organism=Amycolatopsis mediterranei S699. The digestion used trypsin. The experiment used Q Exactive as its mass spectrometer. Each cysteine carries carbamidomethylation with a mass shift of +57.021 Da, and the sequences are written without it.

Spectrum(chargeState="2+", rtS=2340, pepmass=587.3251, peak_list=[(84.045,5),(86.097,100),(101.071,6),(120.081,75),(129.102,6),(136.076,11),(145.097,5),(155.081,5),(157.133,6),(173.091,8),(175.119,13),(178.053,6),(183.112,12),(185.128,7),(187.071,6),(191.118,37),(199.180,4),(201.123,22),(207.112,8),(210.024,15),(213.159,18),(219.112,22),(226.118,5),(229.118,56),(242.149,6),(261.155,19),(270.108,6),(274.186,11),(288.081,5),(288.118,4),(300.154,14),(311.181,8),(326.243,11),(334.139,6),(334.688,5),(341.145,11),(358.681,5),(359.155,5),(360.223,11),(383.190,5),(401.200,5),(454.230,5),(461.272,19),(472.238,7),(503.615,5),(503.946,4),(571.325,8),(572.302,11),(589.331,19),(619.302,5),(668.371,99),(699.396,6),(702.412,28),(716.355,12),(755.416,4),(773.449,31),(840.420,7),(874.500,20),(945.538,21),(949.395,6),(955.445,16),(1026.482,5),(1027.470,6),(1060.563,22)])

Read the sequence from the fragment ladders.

In neutral form, the 2+ precursor at m/z 587.3251 has a mass of 1172.636 Da.

y-ion series, C-terminus onward, starting at 19.018 (water plus a proton):
y ion 261.155: +242.137 = a mass that would fit E + L/I, or K + N
y ion 360.223: +99.068 = V
y ion 461.272: +101.049 = T
y ion 589.331: +128.059 = Q
y ion 702.412: +113.081 = L/I
y ion 773.449: +71.037 = A
y ion 874.500: +101.051 = T
y ion 945.538: +71.038 = A
y ion 1060.563: +115.025 = D
How far from the last y ion to MH+? 113.08 = L/I

b ladder, read from the N-terminal end, beginning with a proton (1.007):
b2 229.118: +228.111 = a mass that would fit D + L/I, or E + V, or M + P
b3 300.154: +71.036 = A
b4 401.200: +101.046 = T
b5 472.238: +71.038 = A

So far the sequence reads LDATALQTV[gap 242.137], with masses in place of the unread parts. Mass does not tell L from I, so L stands for either.

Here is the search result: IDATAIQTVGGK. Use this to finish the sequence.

Gap 242.137 -> GGK (242.138)
Whole peptide: calculated 1172.640 Da, measured 1172.636.

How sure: near certain
Peak assignments:
ion	m/z
y3	261.16
y4	360.22
y5	461.27
y6	589.33
y7	702.41
y8	773.45
y9	874.50
y10	945.54
y11	1060.56
b2	229.12
b3	300.15
b4	401.20
b5	472.24
y1-H2O	129.10
y6-H2O	571.33
y6-NH3	572.30
b4-H2O	383.19
b5-H2O	454.23
a2	201.12
int AT-CO	145.10
int AT-H2O	155.08
int AI-CO	157.13
int AT	173.09
int AI	185.13
int DA	187.07
int IQ	242.15
int DAT-H2O	270.11
int DAT	288.12
int DATA	359.16
immonium Q-NH3	84.05
immonium L/I	86.10
immonium Q	101.07